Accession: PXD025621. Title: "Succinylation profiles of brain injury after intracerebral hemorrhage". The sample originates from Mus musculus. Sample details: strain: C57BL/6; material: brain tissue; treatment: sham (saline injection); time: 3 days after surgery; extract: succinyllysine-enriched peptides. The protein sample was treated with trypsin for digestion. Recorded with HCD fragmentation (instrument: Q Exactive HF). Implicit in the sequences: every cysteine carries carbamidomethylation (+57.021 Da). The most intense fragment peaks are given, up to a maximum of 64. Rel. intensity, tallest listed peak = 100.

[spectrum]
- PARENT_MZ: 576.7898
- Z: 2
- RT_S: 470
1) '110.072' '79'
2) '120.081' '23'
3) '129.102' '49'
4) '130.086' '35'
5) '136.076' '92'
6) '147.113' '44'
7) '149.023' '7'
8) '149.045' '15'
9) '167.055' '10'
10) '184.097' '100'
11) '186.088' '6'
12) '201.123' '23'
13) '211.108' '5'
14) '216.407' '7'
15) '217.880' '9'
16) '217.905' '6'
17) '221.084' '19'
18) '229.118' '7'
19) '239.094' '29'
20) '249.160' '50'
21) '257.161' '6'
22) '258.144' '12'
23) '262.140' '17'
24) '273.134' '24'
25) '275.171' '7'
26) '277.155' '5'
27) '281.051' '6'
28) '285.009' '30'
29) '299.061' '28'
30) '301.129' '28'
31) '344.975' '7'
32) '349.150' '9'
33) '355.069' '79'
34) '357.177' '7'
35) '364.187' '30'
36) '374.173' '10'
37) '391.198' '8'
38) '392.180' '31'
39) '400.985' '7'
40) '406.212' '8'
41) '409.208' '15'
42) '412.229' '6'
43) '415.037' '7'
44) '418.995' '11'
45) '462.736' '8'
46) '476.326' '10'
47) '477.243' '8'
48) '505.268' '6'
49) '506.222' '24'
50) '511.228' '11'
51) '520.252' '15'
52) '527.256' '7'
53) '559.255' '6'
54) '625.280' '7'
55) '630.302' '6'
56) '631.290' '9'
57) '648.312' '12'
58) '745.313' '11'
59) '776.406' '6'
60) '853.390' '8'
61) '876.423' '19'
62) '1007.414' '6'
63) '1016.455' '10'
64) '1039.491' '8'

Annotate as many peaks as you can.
{"y1-H2O": 129.102, "y1-NH3": 130.086, "imm Y": 136.076, "y1": 147.113, "a2": 249.160, "y2-H2O": 257.161, "y2-NH3": 258.144, "y2": 275.171, "b2": 277.155, "y3": 406.212, "b3": 505.268, "y4": 520.252, "y5-NH3": 631.290, "y5": 648.312, "y6": 876.423, "y7": 1039.491}

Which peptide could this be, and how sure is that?
1. LYK[Succinyl]QNMQK	very high, 99%

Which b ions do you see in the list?
b2 and b3.

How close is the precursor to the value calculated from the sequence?
The deviation from the calculated m/z of 576.7895 is +0.5 ppm.